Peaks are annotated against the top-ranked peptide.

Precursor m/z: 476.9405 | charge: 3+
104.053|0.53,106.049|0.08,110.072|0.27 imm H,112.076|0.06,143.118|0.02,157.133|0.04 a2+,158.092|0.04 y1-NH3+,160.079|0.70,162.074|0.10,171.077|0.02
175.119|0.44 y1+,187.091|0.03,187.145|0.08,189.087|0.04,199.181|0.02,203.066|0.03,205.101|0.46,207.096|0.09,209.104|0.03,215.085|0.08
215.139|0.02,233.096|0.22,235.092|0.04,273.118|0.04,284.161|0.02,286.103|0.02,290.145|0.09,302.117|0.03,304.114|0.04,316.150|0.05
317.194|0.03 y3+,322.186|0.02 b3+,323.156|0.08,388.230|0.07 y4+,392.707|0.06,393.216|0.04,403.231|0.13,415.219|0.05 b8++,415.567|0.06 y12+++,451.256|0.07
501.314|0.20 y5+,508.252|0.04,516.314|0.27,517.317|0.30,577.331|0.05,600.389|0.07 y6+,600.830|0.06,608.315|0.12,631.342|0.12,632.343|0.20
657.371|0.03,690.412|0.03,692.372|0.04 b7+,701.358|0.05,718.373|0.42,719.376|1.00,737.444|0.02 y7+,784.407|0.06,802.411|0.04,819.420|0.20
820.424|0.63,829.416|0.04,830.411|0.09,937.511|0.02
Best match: ALHAVAEHVLAAAR
Est. probability: 99%
Runners-up: none
PTMs: none; Precursor mass error: -0.0 ppm; Matched intensity: 16%; Source protein: Uncharacterized protein (FRAAL3575, Q0RJU2); Organism: Frankia alni; Precursor neutral mass: 1427.800 Da; Order not shown by the fragments: A1-L2, A4-E7
Likely co-fragmented peptide: MTSDLIDR, charge 2, m/z 475.73; its peaks: 233.096 (b2+), 290.145 (y2+), 403.231 (y3+), 516.314 (y4+), 631.342 (y5+), 718.373 (y6+), 819.420 (y7+)

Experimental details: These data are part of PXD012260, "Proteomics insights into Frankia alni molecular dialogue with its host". Organism: Frankia alni ACN14a. Recorded for this sample: strain: ACN14a. Enzymatic digestion was performed using trypsin. Instrument: Q Exactive.